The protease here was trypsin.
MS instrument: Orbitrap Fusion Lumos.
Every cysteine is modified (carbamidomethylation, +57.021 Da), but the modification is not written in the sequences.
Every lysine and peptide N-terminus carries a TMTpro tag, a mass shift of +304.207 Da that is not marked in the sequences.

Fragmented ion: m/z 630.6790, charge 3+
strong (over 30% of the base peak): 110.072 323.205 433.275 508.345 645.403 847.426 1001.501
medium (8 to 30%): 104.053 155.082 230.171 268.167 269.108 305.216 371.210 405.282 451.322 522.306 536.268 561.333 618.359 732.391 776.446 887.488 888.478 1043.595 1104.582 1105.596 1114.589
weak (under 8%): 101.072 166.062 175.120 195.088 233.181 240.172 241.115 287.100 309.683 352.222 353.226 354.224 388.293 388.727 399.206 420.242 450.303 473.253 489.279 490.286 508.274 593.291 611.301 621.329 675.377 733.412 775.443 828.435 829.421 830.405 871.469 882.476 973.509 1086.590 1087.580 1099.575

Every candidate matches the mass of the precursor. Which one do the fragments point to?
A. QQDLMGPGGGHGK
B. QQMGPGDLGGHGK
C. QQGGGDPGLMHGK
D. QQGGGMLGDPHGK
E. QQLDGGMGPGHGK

C - QQGGGDPGLMHGK. Matching b and y ions: 6 for A, 6 for B, 16 for C, 9 for D and 6 for E.

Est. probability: 0.99
Ions assigned: 101.072: Imm-Q | 104.053: Imm-M | 110.072: Imm-H | 155.082: internal-PG | 195.088: internal-HG | 241.115: internal-MH-CO | 268.167: internal-PGL | 269.108: internal-MH | 287.100: internal-GGGD | 305.216: tag ion | 323.205: y3^2 | 388.727: y4^2 | 399.206: internal-PGLM | 405.282: a1 | 433.275: b1 | 451.322: y1 | 508.345: y2 | 522.306: y7^2 | 536.268: internal-PGLMH | 561.333: b2 | 593.291: internal-PGLMHG | 618.359: b3 | 645.403: y3 | 675.377: b4 | 732.391: b5 | 776.446: y4 | 829.421: b6-H2O | 830.405: b6-NH3 | 847.426: b6 | 973.509: a8 | 1001.501: b8 | 1043.595: y7 | 1086.590: a9 | 1114.589: b9